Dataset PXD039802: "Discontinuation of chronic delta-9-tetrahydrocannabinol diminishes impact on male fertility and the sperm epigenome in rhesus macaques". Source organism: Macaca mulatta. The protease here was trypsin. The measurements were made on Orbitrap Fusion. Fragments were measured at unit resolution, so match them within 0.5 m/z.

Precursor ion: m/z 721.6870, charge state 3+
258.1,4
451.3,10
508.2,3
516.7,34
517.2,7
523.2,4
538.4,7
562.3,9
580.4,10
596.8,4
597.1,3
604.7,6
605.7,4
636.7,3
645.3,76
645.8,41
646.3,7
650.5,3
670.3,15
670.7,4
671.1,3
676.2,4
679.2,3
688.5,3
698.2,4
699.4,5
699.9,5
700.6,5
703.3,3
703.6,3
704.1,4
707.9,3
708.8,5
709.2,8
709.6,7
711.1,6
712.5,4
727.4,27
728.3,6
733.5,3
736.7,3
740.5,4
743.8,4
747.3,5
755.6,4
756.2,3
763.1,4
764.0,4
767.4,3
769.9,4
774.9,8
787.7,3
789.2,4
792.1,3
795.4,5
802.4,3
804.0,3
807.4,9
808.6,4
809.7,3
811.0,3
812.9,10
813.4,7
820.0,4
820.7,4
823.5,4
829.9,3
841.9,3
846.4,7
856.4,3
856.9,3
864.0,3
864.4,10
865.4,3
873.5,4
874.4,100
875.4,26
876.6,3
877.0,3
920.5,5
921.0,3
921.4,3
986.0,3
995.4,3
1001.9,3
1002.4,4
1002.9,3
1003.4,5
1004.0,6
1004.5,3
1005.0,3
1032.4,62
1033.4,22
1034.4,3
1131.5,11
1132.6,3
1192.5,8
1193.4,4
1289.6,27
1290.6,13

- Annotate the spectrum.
  523.2  y4
670.3  y5 +F
807.4  y6 +H
864.4  y7 +G
1032.4  y9 +PA
516.7  y9^2
1192.5  y10 +C[Carbamidomethyl]
596.8  y10^2
1289.6  y11 +P
645.3  y11^2
580.4  b3 +[TMTpro]-STS
727.4  b4 +F
874.4  b5 +F
1131.5  b7 +PC[Carbamidomethyl]
747.3  b11^2
562.3  b3-H2O
856.4  b5-H2O
728.3  b4 13C
865.4  y7 13C
875.4  b5 13C
1033.4  y9 13C
1132.6  b7 13C
1193.4  y10 13C
1290.6  y11 13C

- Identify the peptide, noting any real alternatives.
  [TMTpro]-STSFFPC[Carbamidomethyl]PAGHFNSFR
Confidence: high, 99%

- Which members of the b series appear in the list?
  b3, b4, b5, b7 and b11.

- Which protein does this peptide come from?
  Galectin-3-binding protein (LGALS3BP, A0A5F8ARF6), residues 581 to 596 (shared; other genes: 1).